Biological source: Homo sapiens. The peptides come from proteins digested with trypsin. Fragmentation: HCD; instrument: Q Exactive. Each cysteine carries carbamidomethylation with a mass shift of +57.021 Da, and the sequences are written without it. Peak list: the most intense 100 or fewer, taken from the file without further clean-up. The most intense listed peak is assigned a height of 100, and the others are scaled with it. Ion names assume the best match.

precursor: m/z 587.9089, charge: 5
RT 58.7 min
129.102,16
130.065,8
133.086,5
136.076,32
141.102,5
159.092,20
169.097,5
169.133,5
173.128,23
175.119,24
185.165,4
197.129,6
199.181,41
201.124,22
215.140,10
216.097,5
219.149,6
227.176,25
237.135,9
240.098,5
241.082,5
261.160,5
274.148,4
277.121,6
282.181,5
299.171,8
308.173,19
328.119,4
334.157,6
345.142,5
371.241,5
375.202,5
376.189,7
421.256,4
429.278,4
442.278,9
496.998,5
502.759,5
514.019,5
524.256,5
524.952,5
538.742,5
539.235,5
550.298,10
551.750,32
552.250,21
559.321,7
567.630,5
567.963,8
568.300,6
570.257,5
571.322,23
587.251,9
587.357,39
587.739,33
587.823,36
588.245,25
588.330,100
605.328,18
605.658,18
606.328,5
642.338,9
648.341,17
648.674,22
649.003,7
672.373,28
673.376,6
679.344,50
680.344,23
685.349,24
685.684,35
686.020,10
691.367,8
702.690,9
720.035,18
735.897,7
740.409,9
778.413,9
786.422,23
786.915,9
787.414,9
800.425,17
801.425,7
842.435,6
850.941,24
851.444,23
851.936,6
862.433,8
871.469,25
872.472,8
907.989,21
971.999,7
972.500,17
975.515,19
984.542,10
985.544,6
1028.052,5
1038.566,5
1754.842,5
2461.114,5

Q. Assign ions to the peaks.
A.
175.119 → y1 +R
691.367 → y6
735.897 → y12^2
786.422 → y13^2 +T
850.941 → y14^2 +E
567.630 → y14^3
605.328 → y15^3 +L
971.999 → y16^2 +E
648.341 → y16^3
720.035 → y18^3 +SQ
237.135 → b2 +VH
308.173 → b3 +A
421.256 → b4 +L
550.298 → b5 +E
679.344 → b6 +Q(deam)
778.413 → b7 +V
842.435 → y14-NH3^2
345.142 → int. SQE
567.963 → y14^3 13C
568.300 → y14^3 13C2
605.658 → y15^3 13C
648.674 → y16^3 13C
649.003 → y16^3 13C2
680.344 → b6 13C
851.444 → y14^2 13C

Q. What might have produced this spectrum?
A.
#1 VHALEQ(deam)VSQELETQ(deam)LRMHLESKATR 95%

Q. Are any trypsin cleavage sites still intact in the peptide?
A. 2 in total, after R16 and K22.